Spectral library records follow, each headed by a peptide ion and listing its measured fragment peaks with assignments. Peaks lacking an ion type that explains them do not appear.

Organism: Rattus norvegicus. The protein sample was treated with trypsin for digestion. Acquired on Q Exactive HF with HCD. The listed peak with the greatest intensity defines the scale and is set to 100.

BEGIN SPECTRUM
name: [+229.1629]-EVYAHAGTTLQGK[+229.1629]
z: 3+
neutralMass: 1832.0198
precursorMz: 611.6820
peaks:
- 110.07 / 100.0 H immonium
- 230.17 / 42.3 tag ion
- 359.22 / 13.3 b1
- 376.28 / 19.5 y1
- 415.23 / 28.5 b5²⁺
- 433.30 / 51.2 y2
- 450.75 / 18.0 b6²⁺
- 479.25 / 17.1 b7²⁺
- 529.78 / 8.4 b8²⁺
- 544.33 / 9.0 y3-NH3
- 561.36 / 40.4 y3
- 571.29 / 15.6 b9-H2O²⁺
- 621.35 / 17.1 b3
- 674.44 / 19.7 y4
- 692.38 / 59.7 b4
- 775.49 / 16.0 y5
- 829.44 / 14.7 b5
- 933.56 / 17.2 y7
END SPECTRUM
Confidence: 99%

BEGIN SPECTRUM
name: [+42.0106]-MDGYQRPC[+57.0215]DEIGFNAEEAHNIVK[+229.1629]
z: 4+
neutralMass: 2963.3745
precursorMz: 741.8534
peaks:
- 104.05 / 71.4 M immonium
- 110.07 / 75.3 H immonium
- 120.08 / 100.0 F immonium
- 136.08 / 77.9 Y immonium
- 146.06 / 53.5 a1
- 174.06 / 64.7 b1
- 230.17 / 42.1 tag ion
- 289.09 / 26.2 b2
- 346.11 / 40.1 b3
- 376.28 / 81.2 y1
- 475.34 / 57.7 y2
- 588.43 / 34.1 y3
- 677.37 / 31.3 y10²⁺
- 702.48 / 46.7 y4
- 779.42 / 71.0 y12²⁺
- 839.53 / 21.9 y5
- 1294.48 / 27.8 b10
END SPECTRUM
Confidence: 99%

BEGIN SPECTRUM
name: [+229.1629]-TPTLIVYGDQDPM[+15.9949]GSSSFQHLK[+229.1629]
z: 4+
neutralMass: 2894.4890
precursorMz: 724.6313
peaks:
- 101.07 / 20.4 Q immonium
- 110.07 / 31.9 H immonium
- 120.08 / 13.8 F immonium
- 136.08 / 61.4 Y immonium
- 230.17 / 37.6 tag ion
- 376.28 / 95.5 y1
- 489.36 / 21.9 y2
- 610.34 / 19.3 y9²⁺
- 626.42 / 18.7 y3
- 642.40 / 90.0 b4
- 683.86 / 12.3 y10²⁺
- 700.38 / 39.7 y11-CH4SO²⁺
- 732.38 / 60.4 y11²⁺
- 754.47 / 11.0 y4
- 755.49 / 100.0 b5
- 789.90 / 12.8 y12²⁺
- 854.56 / 59.6 b6
- 1017.62 / 10.9 b7
END SPECTRUM
Confidence: 99%

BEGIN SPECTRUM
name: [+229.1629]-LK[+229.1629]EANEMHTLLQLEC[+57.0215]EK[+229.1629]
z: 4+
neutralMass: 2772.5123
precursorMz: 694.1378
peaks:
- 101.07 / 22.5 Q immonium
- 102.06 / 9.1 E immonium
- 104.05 / 8.1 M immonium
- 110.07 / 37.3 H immonium
- 215.14 / 9.7 TL internal
- 230.17 / 28.6 tag ion
- 242.15 / 11.3 LQ internal
- 376.28 / 100.0 y1
- 471.27 / 19.2 b8³⁺
- 504.95 / 53.2 b9³⁺
- 542.64 / 26.9 b10³⁺
- 572.34 / 24.1 b6²⁺
- 580.34 / 20.7 b11³⁺
- 623.02 / 24.3 b12³⁺
- 637.87 / 37.6 b7²⁺
- 665.35 / 61.8 y3
- 706.39 / 17.9 b8²⁺
- 747.92 / 8.7 b9-H2O²⁺
- 748.42 / 9.5 b9-H2O²⁺ isotope
- 756.92 / 14.7 b9²⁺
- 794.39 / 55.0 y4
- 813.46 / 12.3 b10²⁺
- 870.00 / 9.2 b11²⁺
- 907.48 / 39.2 y5
- 1018.52 / 10.1 y6-NH3
- 1035.54 / 19.0 y6
- 1148.61 / 9.1 y7
END SPECTRUM
Confidence: 99%

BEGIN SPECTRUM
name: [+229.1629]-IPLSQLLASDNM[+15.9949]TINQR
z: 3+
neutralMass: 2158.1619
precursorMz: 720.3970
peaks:
- 101.07 / 10.6 Q immonium
- 175.12 / 23.3 y1
- 198.09 / 8.0 SQ-H2O internal
- 216.10 / 7.7 SQ internal
- 230.17 / 21.1 tag ion
- 303.18 / 7.6 y2
- 315.26 / 8.7 a1
- 343.25 / 38.7 b1
- 400.19 / 5.6 y3-NH3
- 417.22 / 31.7 y3
- 530.31 / 10.0 y4
- 553.39 / 27.3 b3
- 622.41 / 17.2 b4-H2O
- 631.35 / 18.5 y5
- 640.43 / 13.7 b4
- 750.48 / 8.6 b5-H2O
- 768.48 / 100.0 b5
- 828.44 / 16.3 y7-CH4SO
- 853.57 / 5.0 a6
- 881.57 / 49.0 b6
- 892.43 / 11.7 y7
- 943.46 / 9.3 y8-CH4SO
- 994.66 / 14.5 b7
- 1007.46 / 9.8 y8
- 1030.49 / 25.9 y9-CH4SO
- 1065.69 / 9.9 b8
- 1094.50 / 23.3 y9
- 1101.53 / 26.4 y10-CH4SO
- 1147.52 / 4.5 y10-H2O
- 1165.53 / 22.2 y10
- 1214.62 / 9.3 y11-CH4SO
- 1278.61 / 6.9 y11
END SPECTRUM
Confidence: 99%